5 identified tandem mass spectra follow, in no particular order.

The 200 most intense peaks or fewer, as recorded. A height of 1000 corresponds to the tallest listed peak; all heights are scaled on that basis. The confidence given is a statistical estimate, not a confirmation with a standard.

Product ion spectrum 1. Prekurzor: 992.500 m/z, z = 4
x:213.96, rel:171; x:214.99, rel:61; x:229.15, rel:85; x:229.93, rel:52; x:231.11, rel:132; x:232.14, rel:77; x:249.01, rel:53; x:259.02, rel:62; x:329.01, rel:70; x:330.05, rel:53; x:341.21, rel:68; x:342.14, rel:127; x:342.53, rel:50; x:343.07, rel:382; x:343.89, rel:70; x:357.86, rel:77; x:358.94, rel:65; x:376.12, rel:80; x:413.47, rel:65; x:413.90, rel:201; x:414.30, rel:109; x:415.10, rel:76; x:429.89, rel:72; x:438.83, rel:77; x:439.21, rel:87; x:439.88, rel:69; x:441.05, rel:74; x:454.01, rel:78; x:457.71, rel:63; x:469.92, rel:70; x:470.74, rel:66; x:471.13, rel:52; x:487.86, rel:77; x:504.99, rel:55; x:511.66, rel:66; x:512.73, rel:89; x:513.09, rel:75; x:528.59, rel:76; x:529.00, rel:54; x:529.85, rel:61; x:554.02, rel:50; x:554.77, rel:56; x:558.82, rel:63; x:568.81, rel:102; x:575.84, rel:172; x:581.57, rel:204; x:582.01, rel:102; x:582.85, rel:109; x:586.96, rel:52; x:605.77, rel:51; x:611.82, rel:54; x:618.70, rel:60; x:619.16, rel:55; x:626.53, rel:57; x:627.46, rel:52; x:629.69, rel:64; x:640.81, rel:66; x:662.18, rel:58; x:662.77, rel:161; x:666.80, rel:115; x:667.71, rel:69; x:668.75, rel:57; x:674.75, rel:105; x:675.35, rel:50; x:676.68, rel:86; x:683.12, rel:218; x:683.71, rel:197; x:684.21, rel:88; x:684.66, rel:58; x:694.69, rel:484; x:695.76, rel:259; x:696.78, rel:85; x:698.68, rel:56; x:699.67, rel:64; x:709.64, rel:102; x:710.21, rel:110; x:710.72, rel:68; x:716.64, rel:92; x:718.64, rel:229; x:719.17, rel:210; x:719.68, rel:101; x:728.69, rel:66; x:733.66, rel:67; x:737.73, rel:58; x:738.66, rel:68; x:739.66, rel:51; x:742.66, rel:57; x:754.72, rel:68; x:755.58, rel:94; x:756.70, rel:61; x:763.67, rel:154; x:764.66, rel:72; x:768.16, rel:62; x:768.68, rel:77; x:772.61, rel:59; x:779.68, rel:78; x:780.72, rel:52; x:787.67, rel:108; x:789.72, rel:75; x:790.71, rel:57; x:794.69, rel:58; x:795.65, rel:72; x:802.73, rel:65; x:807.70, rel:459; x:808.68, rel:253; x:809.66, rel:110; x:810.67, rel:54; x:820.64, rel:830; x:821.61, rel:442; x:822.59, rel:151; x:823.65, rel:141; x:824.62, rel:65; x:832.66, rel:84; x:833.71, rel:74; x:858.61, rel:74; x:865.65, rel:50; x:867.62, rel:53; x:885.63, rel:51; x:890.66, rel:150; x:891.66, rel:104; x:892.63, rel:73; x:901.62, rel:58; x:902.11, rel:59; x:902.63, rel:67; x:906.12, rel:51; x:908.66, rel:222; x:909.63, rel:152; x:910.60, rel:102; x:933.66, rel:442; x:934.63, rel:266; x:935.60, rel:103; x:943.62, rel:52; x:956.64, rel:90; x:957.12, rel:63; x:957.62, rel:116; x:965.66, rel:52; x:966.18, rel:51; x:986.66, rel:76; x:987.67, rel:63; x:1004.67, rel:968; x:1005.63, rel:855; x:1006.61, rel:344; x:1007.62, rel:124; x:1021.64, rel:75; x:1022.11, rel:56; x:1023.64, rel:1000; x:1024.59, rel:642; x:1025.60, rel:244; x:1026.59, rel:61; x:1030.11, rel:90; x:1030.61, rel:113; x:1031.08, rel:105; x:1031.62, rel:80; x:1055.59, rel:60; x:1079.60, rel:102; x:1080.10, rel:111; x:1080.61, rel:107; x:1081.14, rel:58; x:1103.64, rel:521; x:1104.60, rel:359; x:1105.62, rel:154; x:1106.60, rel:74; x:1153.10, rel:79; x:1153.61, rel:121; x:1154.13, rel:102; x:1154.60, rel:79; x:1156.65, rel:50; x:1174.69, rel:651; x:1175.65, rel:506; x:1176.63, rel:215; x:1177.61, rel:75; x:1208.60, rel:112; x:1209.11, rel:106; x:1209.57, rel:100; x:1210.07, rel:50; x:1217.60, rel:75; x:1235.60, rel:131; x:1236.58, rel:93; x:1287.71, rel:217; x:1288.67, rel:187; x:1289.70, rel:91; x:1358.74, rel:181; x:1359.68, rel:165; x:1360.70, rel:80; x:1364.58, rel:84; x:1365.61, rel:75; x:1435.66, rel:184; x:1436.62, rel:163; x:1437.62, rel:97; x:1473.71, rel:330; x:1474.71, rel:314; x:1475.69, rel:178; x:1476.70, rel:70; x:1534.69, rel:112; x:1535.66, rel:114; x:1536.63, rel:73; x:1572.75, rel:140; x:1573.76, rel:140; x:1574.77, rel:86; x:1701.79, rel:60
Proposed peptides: {"LSHDQLLTDPDEAVQFVEQTQVDALAVAIGTSHGAYK": "very strong, 99%"}
Calculated mass: 3965.9647 Da | Explained intensity: 44% | From protein: Fructose-1,6-bisphosphate aldolase (Tery_4099, Q10XB7) | Position in protein: 166-202 | Organism: Trichodesmium erythraeum | Order not shown by the fragments: L1-Q5, P10-D11, Q15-F16, T20-D23, G30-K37
Peak assignments: 581.57 b5; 683.12 b12(2+); 694.69 b6; 695.76 b6+i; 718.64 b13(2+); 807.70 b7; 808.68 b7+i; 820.64 y8; 821.61 y8+i; 890.66 b8-18; 891.66 b8-18+i; 901.62 y18(2+); 908.66 b8; 909.63 b8+i; 933.66 y9; 934.63 y9+i; 965.66 y19(2+); 986.66 y10-18; 1004.67 y10; 1023.64 b9; 1024.59 b9+i; 1030.11 y20(2+); 1079.60 y21(2+); 1103.64 y11; 1104.60 y11+i; 1174.69 y12; 1175.65 y12+i; 1235.60 b11; 1236.58 b11+i; 1287.71 y13; 1288.67 y13+i; 1358.74 y14; 1359.68 y14+i; 1364.58 b12; 1365.61 b12+i; 1435.66 b13; 1436.62 b13+i; 1473.71 y15 or b27-18(2+); 1534.69 b14; 1535.66 b14+i

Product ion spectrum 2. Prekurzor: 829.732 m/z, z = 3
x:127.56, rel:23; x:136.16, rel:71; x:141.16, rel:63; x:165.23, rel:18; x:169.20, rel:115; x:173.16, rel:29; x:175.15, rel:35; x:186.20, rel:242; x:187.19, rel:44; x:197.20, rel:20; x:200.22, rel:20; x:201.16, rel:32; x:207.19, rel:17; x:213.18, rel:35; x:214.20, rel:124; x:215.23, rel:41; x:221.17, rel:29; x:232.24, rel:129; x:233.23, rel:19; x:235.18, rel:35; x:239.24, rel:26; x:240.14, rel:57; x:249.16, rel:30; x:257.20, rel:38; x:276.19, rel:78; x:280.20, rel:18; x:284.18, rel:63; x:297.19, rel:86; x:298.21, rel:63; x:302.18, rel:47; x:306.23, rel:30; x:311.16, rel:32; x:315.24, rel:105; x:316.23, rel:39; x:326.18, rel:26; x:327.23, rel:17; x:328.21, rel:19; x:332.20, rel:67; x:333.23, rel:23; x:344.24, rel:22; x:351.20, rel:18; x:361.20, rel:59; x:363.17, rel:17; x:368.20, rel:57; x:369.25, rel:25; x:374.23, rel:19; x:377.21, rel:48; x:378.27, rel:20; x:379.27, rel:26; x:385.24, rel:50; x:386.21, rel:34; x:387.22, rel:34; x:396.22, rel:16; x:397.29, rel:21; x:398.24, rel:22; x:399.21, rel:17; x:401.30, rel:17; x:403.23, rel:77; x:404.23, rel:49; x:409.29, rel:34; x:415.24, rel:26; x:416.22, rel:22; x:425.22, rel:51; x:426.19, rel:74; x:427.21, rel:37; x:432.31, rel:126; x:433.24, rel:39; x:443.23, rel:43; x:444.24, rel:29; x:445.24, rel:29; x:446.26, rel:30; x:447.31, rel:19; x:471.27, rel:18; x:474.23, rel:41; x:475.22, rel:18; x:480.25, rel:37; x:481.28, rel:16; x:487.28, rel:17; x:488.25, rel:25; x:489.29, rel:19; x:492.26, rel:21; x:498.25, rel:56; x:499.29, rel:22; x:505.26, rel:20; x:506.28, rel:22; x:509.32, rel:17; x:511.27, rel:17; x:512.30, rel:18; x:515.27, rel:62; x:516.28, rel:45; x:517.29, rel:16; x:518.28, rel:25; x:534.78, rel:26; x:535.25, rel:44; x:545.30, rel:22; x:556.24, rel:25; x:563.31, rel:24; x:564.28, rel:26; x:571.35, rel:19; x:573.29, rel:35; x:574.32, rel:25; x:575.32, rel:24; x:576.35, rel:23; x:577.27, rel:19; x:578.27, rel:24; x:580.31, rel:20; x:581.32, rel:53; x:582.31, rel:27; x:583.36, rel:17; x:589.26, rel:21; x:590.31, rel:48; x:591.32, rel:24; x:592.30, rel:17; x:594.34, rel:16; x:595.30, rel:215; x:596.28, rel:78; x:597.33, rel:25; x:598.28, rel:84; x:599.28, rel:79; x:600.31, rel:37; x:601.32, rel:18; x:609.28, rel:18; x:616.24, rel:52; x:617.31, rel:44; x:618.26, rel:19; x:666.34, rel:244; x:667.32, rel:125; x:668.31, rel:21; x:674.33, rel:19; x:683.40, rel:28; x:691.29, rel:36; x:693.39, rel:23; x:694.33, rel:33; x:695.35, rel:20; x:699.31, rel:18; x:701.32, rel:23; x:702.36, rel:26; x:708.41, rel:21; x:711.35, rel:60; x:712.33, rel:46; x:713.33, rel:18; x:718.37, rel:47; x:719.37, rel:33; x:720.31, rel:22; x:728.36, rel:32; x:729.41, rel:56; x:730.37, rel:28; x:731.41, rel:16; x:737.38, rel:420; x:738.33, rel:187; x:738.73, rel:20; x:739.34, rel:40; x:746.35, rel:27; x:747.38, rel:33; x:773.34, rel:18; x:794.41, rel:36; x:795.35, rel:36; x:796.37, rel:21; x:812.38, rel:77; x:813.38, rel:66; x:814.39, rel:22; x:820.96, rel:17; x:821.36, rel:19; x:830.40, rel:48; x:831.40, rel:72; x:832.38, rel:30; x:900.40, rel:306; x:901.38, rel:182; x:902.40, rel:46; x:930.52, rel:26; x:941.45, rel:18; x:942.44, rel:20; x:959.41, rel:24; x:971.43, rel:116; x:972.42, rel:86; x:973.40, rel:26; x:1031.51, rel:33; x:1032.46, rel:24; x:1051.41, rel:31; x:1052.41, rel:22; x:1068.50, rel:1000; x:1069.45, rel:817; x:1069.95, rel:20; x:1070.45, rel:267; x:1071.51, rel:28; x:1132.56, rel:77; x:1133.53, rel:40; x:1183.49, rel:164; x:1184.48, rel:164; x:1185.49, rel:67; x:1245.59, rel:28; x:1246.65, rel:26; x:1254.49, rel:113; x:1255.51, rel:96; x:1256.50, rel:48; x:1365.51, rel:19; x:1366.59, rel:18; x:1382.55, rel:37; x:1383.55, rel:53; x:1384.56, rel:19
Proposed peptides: {"NVTAETLTFQQADPAYAAYAEGR": "very strong, 99%"}
Calculated mass: 2486.1714 Da | Explained intensity: 49% | From protein: Extracellular solute-binding protein, family 3 (Tery_1998, Q113S7) | Position in protein: 171-193 | Organism: Trichodesmium erythraeum | Order not shown by the fragments: N1-V2, A4-E5, T8-Q10
Peak assignments: 136.16 immonium Y; 175.15 y1; 186.20 a2; 214.20 b2; 232.24 y2; 297.19 b3-18; 315.24 b3; 361.20 y3; 432.31 y4; 433.24 y4+i; 515.27 b5; 595.30 y5; 596.28 y5+i; 598.28 b6-18; 616.24 b6; 666.34 y6; 667.32 y6+i; 729.41 b7; 730.37 b7+i; 737.38 y7; 738.33 y7+i; 900.40 y8; 901.38 y8+i; 971.43 y9; 972.42 y9+i; 1068.50 y10; 1069.45 y10+i; 1183.49 y11; 1254.49 y12; 1255.51 y12+i; 1382.55 y13

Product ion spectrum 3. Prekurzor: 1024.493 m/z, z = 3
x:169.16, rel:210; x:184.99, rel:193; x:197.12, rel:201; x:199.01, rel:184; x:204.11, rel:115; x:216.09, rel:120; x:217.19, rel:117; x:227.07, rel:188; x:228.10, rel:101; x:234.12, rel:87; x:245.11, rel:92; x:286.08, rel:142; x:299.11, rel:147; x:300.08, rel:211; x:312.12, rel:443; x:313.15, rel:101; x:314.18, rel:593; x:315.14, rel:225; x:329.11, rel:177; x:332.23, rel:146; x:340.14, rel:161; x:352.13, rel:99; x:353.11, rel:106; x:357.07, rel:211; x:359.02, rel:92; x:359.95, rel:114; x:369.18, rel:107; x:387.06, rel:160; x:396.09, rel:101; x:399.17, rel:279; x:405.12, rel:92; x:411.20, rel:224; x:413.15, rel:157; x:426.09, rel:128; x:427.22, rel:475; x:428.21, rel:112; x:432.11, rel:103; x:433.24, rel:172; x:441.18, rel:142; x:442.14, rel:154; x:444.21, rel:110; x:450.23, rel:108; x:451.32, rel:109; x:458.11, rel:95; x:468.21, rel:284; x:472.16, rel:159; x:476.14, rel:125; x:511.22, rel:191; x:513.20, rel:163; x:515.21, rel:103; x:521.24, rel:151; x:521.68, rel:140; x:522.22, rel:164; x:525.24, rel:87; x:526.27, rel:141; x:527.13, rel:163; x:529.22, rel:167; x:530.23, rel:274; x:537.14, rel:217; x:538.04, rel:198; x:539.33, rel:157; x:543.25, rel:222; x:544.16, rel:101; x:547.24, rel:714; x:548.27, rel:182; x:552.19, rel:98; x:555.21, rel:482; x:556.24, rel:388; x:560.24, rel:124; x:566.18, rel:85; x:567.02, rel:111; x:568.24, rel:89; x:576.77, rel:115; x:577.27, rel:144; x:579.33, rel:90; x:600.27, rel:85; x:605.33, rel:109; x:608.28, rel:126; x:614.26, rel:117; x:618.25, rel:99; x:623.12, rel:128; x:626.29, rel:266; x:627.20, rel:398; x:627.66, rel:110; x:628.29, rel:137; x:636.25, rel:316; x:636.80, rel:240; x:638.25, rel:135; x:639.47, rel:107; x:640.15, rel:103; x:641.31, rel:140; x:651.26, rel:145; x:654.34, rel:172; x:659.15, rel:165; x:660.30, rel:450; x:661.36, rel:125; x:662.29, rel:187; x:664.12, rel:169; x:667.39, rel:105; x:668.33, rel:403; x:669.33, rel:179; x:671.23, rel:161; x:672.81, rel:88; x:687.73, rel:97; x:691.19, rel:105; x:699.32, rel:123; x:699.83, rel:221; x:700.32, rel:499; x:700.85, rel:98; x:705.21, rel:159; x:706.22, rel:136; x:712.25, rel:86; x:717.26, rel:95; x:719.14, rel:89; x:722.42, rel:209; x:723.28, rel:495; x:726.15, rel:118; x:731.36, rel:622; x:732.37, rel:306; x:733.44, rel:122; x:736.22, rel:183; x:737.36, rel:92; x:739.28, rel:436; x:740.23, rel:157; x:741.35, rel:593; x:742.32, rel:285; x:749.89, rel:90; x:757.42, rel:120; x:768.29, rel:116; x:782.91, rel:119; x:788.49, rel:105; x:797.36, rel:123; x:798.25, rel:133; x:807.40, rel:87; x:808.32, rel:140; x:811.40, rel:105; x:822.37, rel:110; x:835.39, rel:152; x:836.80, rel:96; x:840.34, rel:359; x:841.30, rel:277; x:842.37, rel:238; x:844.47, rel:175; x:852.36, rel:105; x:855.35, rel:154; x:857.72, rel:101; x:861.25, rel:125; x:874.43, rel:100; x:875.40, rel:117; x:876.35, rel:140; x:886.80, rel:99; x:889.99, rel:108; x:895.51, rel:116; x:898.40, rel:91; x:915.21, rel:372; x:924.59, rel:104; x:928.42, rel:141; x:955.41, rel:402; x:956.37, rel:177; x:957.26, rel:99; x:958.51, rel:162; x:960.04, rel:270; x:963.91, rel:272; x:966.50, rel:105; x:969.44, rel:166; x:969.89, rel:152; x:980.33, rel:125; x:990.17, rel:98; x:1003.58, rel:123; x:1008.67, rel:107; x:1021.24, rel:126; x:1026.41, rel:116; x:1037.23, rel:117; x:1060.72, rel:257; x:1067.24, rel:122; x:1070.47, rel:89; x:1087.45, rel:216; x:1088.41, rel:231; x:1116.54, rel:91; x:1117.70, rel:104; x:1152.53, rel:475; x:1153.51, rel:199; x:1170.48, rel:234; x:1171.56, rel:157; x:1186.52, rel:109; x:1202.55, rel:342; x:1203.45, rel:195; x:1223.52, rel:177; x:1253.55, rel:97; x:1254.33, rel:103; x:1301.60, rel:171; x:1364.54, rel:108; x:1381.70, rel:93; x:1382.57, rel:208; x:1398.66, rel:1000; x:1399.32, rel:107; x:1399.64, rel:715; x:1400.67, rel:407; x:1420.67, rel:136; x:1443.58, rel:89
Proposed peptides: {"SPEIQADVDSQTSSEVPVDENLAINTQGK": "very strong, 99%"}
Calculated mass: 3070.4578 Da | Explained intensity: 30% | From protein: Tetratricopeptide TPR_2 (Tery_3314, Q10ZA6) | Position in protein: 950-978 | Organism: Trichodesmium erythraeum | Order not shown by the fragments: S1-P2, E3-I4, S10-Q11, T12-V16, G28-K29
Peak assignments: 184.99 b2; 204.11 y2; 286.08 a3; 314.18 b3 or y3-18; 332.23 y3; 427.22 b4; 428.21 b4+i; 433.24 y4; 530.23 y5-17; 547.24 y5; 548.27 y5+i; 555.21 b5; 608.28 b6-18; 626.29 b6; 660.30 y6; 661.36 y6+i; 723.28 b14(2+) or b7-18; 731.36 y7; 732.37 y7+i; 741.35 b7; 742.32 b7+i; 822.37 b8-18; 840.34 b8; 844.47 y8; 955.41 b9; 956.37 b9+i; 958.51 y9; 1087.45 y10; 1116.54 y21(2+); 1170.48 b11; 1171.56 b11+i; 1202.55 y11; 1203.45 y11+i; 1223.52 y23(2+); 1253.55 b12-18; 1301.60 y12; 1398.66 y13

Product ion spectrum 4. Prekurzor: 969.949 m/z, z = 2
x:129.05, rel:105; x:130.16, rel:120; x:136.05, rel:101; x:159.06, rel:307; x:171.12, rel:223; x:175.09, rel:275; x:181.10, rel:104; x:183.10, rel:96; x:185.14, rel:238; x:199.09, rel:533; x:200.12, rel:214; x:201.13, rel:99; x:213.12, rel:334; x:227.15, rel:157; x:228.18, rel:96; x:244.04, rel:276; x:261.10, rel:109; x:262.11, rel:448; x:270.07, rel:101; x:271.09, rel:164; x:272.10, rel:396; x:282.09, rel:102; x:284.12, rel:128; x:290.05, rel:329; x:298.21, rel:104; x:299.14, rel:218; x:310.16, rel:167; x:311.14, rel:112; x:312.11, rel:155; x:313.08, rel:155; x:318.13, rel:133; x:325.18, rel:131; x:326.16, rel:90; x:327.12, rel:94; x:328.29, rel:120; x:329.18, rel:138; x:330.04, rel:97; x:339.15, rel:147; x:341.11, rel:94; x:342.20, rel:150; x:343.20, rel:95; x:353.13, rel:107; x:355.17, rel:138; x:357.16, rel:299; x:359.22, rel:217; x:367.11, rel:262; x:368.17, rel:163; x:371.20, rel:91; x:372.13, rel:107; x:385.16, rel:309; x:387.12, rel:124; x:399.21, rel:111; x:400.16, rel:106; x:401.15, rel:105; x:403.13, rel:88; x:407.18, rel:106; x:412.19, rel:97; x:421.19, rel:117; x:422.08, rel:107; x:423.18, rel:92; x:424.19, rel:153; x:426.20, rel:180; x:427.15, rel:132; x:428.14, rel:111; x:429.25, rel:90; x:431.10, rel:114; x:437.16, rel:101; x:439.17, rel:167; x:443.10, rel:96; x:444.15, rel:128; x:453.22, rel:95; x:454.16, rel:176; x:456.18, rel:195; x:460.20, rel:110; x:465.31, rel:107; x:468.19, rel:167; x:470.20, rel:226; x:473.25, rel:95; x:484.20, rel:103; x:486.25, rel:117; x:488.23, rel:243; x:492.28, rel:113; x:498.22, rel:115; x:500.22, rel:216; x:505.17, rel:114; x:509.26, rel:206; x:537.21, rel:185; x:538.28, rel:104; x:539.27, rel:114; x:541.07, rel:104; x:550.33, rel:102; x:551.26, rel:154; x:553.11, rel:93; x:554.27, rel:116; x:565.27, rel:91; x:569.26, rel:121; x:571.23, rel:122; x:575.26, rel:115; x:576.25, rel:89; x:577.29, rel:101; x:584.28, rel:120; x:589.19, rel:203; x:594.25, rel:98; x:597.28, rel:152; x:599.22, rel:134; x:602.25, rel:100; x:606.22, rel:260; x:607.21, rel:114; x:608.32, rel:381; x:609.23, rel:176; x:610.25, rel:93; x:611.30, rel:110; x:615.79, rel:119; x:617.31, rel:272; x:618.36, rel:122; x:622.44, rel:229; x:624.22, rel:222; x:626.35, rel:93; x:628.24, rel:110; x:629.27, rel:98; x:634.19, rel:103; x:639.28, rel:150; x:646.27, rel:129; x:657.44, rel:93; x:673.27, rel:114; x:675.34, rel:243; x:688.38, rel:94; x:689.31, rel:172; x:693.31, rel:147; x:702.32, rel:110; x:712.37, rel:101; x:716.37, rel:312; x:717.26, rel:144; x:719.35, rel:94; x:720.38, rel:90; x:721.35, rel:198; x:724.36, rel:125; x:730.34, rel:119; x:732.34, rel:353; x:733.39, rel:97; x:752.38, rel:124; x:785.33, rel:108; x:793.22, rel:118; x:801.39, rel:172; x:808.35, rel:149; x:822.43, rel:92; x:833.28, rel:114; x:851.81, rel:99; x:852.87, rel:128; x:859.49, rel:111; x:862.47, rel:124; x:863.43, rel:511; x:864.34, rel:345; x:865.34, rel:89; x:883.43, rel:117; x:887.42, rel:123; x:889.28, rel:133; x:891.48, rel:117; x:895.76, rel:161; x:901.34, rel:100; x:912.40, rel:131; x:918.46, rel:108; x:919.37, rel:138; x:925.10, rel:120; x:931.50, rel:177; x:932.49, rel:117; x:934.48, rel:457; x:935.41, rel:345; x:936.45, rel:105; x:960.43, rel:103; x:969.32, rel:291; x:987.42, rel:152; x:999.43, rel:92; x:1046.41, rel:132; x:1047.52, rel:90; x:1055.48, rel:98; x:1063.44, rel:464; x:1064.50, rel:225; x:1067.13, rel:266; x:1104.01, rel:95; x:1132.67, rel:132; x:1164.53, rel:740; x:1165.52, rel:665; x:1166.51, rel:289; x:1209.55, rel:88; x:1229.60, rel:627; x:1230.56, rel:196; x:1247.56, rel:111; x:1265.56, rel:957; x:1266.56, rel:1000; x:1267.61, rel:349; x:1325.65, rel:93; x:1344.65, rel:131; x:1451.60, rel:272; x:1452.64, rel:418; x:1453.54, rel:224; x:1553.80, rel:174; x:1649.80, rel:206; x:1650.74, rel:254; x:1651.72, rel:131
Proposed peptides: {"C[Carbamidomethyl]EPTWTTEAFVEEAIR": "very strong, 99%"}
Calculated mass: 1937.8829 Da | Explained intensity: 26% | From protein: GMP synthase [glutamine-hydrolyzing] (guaA, Q117L8) | Position in protein: 248-263 | Organism: Trichodesmium erythraeum | Order not shown by the fragments: C1-E2, T4-W5, A14-I15
Peak assignments: 159.06 immonium W; 175.09 y1; 262.11 a2; 272.10 b2-18; 290.05 b2; 342.20 y3-17; 359.22 y3; 387.12 b3; 460.20 a4; 470.20 y4-18 or b4-18; 488.23 y4 or b4; 617.31 y5; 618.36 y5+i; 646.27 a5; 716.37 y6; 717.26 y6+i; 863.43 y7; 864.34 y7+i; 934.48 y8; 935.41 y8+i; 1063.44 y9; 1064.50 y9+i; 1164.53 y10; 1165.52 y10+i; 1265.56 y11; 1451.60 b12 or y12; 1649.80 y14; 1650.74 y14+i

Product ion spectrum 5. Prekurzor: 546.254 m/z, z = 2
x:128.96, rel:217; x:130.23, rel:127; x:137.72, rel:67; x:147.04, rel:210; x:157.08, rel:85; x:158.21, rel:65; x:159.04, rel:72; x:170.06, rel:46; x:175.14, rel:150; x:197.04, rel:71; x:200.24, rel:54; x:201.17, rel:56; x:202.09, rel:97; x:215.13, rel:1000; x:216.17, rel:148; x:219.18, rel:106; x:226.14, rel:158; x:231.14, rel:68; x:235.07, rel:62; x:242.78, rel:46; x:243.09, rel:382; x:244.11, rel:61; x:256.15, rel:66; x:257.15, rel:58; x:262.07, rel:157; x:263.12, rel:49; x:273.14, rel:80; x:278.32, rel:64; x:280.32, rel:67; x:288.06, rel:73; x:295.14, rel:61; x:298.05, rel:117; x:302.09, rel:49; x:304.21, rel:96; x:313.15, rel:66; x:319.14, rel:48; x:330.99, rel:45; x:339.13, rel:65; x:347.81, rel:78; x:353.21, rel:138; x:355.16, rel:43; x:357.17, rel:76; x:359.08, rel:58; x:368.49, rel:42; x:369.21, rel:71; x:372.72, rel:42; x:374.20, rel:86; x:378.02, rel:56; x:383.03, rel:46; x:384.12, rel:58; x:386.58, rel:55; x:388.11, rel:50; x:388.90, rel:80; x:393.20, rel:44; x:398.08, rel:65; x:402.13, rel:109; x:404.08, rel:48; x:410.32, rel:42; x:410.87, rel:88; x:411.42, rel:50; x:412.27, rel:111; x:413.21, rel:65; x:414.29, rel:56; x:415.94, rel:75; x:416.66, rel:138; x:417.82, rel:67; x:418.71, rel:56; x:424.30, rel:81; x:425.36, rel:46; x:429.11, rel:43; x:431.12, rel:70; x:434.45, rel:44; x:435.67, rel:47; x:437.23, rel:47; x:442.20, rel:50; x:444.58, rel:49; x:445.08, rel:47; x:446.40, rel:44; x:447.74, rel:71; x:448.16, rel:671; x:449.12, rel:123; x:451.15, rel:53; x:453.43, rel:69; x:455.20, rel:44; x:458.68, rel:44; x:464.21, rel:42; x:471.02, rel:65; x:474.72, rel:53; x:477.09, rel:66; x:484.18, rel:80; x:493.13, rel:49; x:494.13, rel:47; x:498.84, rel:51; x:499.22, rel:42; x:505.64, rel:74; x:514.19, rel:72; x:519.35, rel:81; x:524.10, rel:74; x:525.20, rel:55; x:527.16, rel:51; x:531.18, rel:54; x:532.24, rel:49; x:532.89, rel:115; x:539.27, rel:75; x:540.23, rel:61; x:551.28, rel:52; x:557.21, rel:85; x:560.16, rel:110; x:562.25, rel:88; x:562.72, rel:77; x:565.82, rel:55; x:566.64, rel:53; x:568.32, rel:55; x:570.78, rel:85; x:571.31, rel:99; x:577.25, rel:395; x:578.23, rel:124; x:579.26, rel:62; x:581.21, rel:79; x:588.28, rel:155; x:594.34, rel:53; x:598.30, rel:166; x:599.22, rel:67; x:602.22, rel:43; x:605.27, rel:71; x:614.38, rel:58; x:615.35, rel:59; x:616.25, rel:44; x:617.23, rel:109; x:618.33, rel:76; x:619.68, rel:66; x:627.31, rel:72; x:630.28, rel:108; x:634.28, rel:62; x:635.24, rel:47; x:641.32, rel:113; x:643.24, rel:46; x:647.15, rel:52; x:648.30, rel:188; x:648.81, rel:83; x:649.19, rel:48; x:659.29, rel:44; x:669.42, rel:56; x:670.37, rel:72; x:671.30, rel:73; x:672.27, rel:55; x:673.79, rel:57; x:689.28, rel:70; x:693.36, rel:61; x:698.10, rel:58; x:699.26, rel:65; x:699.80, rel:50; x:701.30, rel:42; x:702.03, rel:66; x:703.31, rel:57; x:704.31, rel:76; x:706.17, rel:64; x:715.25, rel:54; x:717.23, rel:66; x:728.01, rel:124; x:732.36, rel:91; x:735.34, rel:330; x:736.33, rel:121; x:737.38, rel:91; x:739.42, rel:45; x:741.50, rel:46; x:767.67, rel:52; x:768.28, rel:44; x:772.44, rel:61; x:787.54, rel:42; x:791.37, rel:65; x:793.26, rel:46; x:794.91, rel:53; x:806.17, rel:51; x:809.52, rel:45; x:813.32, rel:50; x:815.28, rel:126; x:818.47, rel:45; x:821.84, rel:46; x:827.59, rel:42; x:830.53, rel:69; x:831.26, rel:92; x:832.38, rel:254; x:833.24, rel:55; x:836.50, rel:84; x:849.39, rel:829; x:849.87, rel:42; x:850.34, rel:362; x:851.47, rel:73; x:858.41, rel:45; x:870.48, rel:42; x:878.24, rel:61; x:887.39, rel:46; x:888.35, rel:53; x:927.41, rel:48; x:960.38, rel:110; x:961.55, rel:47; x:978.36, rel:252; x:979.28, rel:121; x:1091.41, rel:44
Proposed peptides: {"LENSAEWDK": "very strong, 99%"}
Calculated mass: 1090.4931 Da | Explained intensity: 31% | From protein: Uncharacterized protein (Tery_0600, Q118N0) | Organism: Trichodesmium erythraeum | Order not shown by the fragments: none
Peak assignments: 147.04 y1; 159.04 immonium W; 215.13 a2; 243.09 b2; 262.07 y2; 339.13 b3-18; 357.17 b3; 448.16 y3; 449.12 y3+i; 560.16 y4-17; 577.25 y4; 578.23 y4+i; 630.28 y5-18; 648.30 y5; 735.34 y6; 736.33 y6+i; 813.32 b7-17; 849.39 y7; 960.38 y8-18; 961.55 y8-18+i; 978.36 y8; 979.28 y8+i

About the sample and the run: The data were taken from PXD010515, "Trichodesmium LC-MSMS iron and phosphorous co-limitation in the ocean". Organism(s): Trichodesmium erythraeum IMS101. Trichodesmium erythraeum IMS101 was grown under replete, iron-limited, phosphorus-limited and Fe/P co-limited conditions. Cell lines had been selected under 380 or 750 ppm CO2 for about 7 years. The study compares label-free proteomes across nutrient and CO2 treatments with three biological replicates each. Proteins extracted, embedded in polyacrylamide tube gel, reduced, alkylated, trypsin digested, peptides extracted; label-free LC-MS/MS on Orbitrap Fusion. Experimental condition: strain: IMS101. Protease used: trypsin. Note that the instrument was Orbitrap Fusion. Fragment tolerance: 0.5 m/z.